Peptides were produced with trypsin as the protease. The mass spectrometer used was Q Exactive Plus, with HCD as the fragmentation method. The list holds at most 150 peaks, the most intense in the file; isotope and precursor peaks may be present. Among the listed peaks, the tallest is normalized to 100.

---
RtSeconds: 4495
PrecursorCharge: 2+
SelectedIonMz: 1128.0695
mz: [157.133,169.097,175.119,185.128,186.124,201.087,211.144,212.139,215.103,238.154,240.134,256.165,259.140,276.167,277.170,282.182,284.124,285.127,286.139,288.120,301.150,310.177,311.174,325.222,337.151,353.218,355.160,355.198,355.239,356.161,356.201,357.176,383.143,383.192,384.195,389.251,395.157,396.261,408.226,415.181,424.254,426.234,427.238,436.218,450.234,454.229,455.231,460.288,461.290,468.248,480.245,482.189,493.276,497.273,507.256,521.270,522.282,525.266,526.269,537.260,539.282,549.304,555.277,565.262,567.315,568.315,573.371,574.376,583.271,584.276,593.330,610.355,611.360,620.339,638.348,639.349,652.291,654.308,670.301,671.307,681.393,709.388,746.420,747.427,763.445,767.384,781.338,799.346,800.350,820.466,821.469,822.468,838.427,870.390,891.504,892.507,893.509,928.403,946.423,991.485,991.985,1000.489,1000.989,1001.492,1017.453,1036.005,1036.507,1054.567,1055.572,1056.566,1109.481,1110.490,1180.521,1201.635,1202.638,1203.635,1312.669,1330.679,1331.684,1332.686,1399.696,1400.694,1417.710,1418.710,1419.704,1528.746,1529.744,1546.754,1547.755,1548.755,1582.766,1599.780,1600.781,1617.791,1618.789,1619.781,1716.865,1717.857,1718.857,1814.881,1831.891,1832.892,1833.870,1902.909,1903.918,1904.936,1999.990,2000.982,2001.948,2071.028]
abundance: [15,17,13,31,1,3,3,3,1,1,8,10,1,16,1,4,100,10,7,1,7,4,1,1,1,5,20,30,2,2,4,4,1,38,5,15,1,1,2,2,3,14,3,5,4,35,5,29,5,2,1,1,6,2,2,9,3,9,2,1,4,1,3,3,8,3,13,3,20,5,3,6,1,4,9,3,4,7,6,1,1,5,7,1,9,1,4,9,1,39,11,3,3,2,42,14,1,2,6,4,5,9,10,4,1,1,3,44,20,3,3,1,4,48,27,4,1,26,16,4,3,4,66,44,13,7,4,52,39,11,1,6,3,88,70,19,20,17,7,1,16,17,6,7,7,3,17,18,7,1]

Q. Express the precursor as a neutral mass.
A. 2254.124 Da = 2 × (m/z − 1.00728).

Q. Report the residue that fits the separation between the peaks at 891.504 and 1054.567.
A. The interval measures 163.063 and matches tyrosine (Y), residue mass 163.063.

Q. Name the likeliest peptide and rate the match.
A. ALAPADVAESEFYAGW[Trp->Kynurenin]IALTR
How sure: 0.90
Close rivals: none

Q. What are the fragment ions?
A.
175.12 → y1 +R
276.17 → y2 +T
389.25 → y3 +L
460.29 → y4 +A
573.37 → y5 +I
763.45 → y6 +W[Trp->Kynurenin]
820.47 → y7 +G
891.50 → y8 +A
1054.57 → y9 +Y
1201.64 → y10 +F
1330.68 → y11 +E
1417.71 → y12 +S
1546.75 → y13 +E
1617.79 → y14 +A
1716.87 → y15 +V
1831.89 → y16 +D
1902.91 → y17 +A
1999.99 → y18 +P
1000.49 → y18++
2071.03 → y19 +A
1036.01 → y19++
185.13 → b2 +AL
256.17 → b3 +A
353.22 → b4 +P
424.25 → b5 +A
539.28 → b6 +D
638.35 → b7 +V
709.39 → b8 +A
838.43 → b9 +E
259.14 → y2-NH3
746.42 → y6-NH3
1312.67 → y11-H2O
1399.70 → y12-H2O
1400.69 → y12-NH3
1528.75 → y13-H2O
1599.78 → y14-H2O
991.49 → y18-H2O++
238.15 → b3-H2O
521.27 → b6-H2O
620.34 → b7-H2O
157.13 → a2
325.22 → a4
396.26 → a5
610.36 → a7
681.39 → a8
169.10 → int(AP)
201.09 → int(AE)
215.10 → int(DV)
240.13 → int(APA)
282.18 → int(LAP)
284.12 → int(PAD)
286.14 → int(ADV)
288.12 → int(AES)
355.16 → int(APAD)
357.18 → int(ADVA)
383.19 → int(PADV)
415.18 → int(DVAE)
454.23 → int(PADVA)
583.27 → int(PADVAE)
277.17 → y2 13C
285.13 → int(PAD) 13C
356.16 → int(APAD) 13C
384.20 → int(PADV) 13C
455.23 → int(PADVA) 13C
461.29 → y4 13C
574.38 → y5 13C
584.28 → int(PADVAE) 13C
611.36 → a7 13C
639.35 → b7 13C
747.43 → y6-NH3 13C
821.47 → y7 13C
822.47 → y7 13C2
892.51 → y8 13C
893.51 → y8 13C2
991.99 → y18-H2O++ 13C
1000.99 → y18++ 13C
1001.49 → y18++ 13C2
1036.51 → y19++ 13C
1055.57 → y9 13C
1056.57 → y9 13C2
1202.64 → y10 13C
1203.64 → y10 13C2
1331.68 → y11 13C
1332.69 → y11 13C2
1418.71 → y12 13C
1419.70 → y12 13C2
1529.74 → y13-H2O 13C
1547.76 → y13 13C
1548.76 → y13 13C2
1600.78 → y14-H2O 13C
1618.79 → y14 13C
1619.78 → y14 13C2
1717.86 → y15 13C
1718.86 → y15 13C2
1832.89 → y16 13C
1903.92 → y17 13C
1904.94 → y17 13C2
2000.98 → y18 13C

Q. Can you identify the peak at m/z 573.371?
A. That's y5 at m/z 573.371, in other words the last 5 residues (IALTR), charge 1+.

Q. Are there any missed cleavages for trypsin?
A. None present.

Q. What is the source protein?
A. Soluble lytic murein transglycosylase SdpA (sdpA, A0A0H3C7P1), residues 332 to 352.